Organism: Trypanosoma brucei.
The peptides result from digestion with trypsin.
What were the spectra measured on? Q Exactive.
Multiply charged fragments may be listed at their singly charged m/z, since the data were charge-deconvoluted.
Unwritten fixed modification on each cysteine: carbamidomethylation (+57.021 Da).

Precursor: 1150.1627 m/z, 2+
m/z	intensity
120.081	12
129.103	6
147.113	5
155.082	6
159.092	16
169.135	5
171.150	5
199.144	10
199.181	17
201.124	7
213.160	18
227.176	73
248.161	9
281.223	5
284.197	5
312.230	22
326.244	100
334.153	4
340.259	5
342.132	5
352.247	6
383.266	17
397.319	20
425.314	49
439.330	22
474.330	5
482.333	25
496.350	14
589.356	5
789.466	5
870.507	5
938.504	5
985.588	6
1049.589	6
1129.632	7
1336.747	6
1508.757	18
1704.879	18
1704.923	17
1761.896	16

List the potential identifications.
ILVVLGPVGDTSVLM[Oxidation]SLDLLTK [very high, 99%]

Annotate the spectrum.
129.103 = y1-H2O, 147.113 = y1, 155.082 = GP internal, 171.150 = VV-CO internal, 199.144 = VV internal, 199.181 = a2, 201.124 = SL internal, 213.160 = LV internal, 227.176 = b2, 248.161 = y2, 312.230 = LVV internal, 326.244 = b3, 397.319 = a4, 425.314 = b4, 474.330 = y4, 589.356 = y5, 789.466 = y7, 1049.589 = y9, 1336.747 = y12, 1704.923 = y16